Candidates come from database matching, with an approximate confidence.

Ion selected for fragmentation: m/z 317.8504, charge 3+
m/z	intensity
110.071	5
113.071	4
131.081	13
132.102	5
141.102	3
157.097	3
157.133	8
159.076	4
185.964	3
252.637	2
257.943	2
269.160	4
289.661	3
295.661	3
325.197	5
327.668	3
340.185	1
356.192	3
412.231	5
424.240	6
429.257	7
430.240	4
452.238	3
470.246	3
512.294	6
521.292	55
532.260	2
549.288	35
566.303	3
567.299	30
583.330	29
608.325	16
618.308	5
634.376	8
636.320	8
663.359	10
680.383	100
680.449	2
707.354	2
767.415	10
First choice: LASPARSHL
Estimated confidence: near certain, 99%
Molecular formula: C41H70N14O12
Mass error: -0.4 ppm
Matched intensity: 59%
Source protein: Neogenin (NEO1, Q92859)
Protein's organism: Homo sapiens
Order not shown by the fragments: L1-A2
Labelled peaks: immonium H at 110.07, int AS-CO at 131.08, y1 at 132.10, a2 at 157.13, int AS at 159.08, y2 at 269.16, int PAR at 325.20, y3 at 356.19, int SPAR at 412.23, int ARSH at 452.24, y4 at 512.29, int PARSH at 549.29, y5-NH3 at 566.30, y5 at 583.33, y6-NH3 at 663.36, y6 at 680.38, y7 at 767.42

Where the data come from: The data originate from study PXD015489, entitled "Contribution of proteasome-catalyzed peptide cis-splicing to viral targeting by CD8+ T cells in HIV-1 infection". The sample was obtained from Homo sapiens. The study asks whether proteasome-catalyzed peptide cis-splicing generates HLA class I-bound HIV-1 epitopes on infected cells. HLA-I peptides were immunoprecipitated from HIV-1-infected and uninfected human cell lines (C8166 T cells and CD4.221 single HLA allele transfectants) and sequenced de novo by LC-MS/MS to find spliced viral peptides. Sample conditions: strain: CD4.221 HLA-C*03:03 transfectant; material: B cell line cells; treatment: HIV-1 NL4-3 infection; extract: HLA class I-bound peptides (W6/32 immunoprecipitation). Proteolytic digestion was not part of the sample preparation. MS/MS acquired on Orbitrap Fusion Lumos.